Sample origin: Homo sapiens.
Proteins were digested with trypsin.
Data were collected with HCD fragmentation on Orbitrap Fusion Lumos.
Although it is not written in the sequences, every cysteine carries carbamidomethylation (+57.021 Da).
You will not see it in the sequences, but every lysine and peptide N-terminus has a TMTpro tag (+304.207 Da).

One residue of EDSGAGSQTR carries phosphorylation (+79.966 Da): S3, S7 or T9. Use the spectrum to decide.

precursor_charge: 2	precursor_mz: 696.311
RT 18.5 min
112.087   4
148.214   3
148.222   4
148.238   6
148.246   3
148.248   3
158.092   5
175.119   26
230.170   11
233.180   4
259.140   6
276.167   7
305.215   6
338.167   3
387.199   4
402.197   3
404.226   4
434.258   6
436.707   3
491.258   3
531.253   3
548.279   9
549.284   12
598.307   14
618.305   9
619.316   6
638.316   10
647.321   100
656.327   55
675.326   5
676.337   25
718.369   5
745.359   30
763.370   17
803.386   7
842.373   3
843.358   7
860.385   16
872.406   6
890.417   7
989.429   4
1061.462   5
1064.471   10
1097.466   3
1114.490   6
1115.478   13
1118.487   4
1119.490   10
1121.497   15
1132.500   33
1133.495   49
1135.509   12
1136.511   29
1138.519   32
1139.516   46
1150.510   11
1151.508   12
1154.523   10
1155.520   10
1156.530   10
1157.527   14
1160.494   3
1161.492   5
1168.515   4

The location is S3: EDS(+79.97)GAGSQTR. The ion evidence from y5 at 548.279, y6 at 619.316 and y7 at 676.337 matches a modified S3 and not a modification on S7. S3 fits y2 at 276.167, y5 at 548.279 and y7 at 676.337; the alternative, T9, fails to.

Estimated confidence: 99%
Marked peaks:
mz,ion
112.087,imm(R-NH3)
158.092,y1-NH3
175.119,y1
259.140,y2-NH3
276.167,y2
305.215,cleaved tag
387.199,y3-NH3
404.226,y3
434.258,b1
491.258,y4
531.253,y5-NH3
548.279,y5
549.284,b2
618.305,b3-H3PO4
619.316,y6
647.321,parent-H3PO4++
675.326,b4-H3PO4
676.337,y7
745.359,y8-H3PO4
803.386,b6-H3PO4
860.385,y9-H3PO4
890.417,b7-H3PO4